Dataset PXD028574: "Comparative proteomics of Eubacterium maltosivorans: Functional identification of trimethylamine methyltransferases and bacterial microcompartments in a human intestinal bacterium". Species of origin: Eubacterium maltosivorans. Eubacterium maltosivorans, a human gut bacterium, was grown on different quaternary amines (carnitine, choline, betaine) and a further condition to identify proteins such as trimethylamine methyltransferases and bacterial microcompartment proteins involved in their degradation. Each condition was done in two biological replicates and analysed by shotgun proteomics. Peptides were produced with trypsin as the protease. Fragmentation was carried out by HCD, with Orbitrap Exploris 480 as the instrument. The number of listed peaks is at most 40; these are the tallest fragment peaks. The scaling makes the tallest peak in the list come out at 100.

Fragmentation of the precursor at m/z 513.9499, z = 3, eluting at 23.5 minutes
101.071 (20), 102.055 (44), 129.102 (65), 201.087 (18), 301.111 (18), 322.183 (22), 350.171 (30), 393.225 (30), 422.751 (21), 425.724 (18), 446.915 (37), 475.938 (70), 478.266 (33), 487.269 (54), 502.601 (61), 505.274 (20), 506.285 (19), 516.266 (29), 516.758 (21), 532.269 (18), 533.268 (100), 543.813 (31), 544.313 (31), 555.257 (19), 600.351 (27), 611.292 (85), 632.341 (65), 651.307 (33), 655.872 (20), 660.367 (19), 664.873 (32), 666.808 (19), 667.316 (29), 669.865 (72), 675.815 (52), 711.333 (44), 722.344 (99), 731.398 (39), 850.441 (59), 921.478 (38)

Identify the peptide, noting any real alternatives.
1) NPELIELAKEQGAK - confident

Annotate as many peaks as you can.
475.938 → y13+++
129.102 → y1-H2O
487.269 → y9++
102.055 → imm(E)
731.398 → y7
478.266 → y9-H2O++
664.873 → y12++
544.313 → y10++ 13C
543.813 → y10++
600.351 → y11++
422.751 → y8++
655.872 → y12-H2O++
101.071 → imm(Q)
660.367 → y6
532.269 → y5
Another precursor seems to contribute: KFDAAVAEGDQAKAEEAFR (4+, m/z 514.00): y3 393.225, b5 533.268, b6 632.341, y5 651.307, y6 722.344, y7 850.441, y8 921.478